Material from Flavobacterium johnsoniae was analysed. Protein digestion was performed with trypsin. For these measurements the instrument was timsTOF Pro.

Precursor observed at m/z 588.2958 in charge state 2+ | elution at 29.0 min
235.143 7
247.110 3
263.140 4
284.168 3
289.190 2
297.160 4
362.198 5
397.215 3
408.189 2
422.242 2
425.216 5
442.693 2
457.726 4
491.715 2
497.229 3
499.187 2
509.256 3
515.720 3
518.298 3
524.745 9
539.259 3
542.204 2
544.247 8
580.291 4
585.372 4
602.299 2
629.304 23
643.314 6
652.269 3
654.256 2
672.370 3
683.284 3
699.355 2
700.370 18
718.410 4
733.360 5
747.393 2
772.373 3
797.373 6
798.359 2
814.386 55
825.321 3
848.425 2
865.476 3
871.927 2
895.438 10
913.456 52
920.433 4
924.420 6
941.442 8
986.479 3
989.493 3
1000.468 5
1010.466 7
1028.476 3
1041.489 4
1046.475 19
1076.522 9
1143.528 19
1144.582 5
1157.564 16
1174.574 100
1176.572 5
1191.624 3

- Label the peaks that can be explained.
  425.216 → y3
629.304 → y5
814.386 → y7
913.456 → y8
1076.522 → y9
263.140 → b2
408.189 → y3-NH3
895.438 → y8-H2O
235.143 → a2

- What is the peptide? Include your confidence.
  VYVNAGFYSR
Estimated confidence: very strong, 99%
Other possibilities: none

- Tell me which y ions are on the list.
  y3, y5, y7, y8 and y9.